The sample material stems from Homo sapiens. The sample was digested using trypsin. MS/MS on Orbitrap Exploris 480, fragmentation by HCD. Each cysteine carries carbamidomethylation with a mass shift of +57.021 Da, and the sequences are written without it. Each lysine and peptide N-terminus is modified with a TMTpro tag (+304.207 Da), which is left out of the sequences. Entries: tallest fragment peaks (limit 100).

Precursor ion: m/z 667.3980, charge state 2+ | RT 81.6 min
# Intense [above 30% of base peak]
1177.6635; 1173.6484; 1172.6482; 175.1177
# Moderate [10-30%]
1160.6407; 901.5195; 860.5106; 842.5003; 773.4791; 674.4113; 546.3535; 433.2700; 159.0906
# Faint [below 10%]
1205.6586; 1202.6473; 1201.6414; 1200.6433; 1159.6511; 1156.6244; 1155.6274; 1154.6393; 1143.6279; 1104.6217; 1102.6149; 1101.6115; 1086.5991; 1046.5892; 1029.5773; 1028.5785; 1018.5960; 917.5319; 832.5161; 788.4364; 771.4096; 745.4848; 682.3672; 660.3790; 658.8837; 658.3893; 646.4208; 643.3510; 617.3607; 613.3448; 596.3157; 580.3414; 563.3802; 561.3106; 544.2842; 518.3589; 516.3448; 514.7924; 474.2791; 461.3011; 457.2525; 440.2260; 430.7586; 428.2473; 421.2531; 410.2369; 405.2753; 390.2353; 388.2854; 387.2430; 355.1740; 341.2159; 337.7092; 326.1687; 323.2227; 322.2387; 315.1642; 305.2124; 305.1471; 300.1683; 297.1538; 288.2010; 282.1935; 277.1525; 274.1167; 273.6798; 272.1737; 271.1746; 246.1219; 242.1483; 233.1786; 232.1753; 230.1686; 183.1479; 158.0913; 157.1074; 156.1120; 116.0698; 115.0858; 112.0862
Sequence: QIQVSWLR
ID confidence: confident
Alternatives: none close
Modified residues: only the fixed ones; Monoisotopic mass: 1332.7839 Da; Precursor error: -1.8 ppm; Matched intensity: 41%; Backbone bonds with an ion: 7 of 7; Protein: Immunoglobulin heavy constant mu (IGHM, P01871); Location: 143-150; Organism: Homo sapiens
Peak annotations: Imm-R-NH3 at 112.0862; y1-H2O at 157.1074; y1-NH3 at 158.0913; Imm-W at 159.0906; y1 at 175.1177; y2-NH3 at 271.1746; y2 at 288.2010; int(QVS-H2O) at 297.1538; intact tag at 305.2124; int(QVS) at 315.1642; int(IQV) at 341.2159; a1 at 405.2753; int(IQVS) at 428.2473; b1 at 433.2700; y3-NH3 at 457.2525; y3 at 474.2791; a2 at 518.3589; y4-NH3 at 544.2842; b2 at 546.3535; y4 at 561.3106; y5-NH3 at 643.3510; a3 at 646.4208; prec-H2O^2 at 658.3893; prec-NH3^2 at 658.8837; y5 at 660.3790; b3 at 674.4113; a4 at 745.4848; y6-NH3 at 771.4096; b4 at 773.4791; y6 at 788.4364; a5 at 832.5161; b5-H2O at 842.5003; b5 at 860.5106; y7 at 901.5195; a6 at 1018.5960; b6-H2O at 1028.5785; b6 at 1046.5892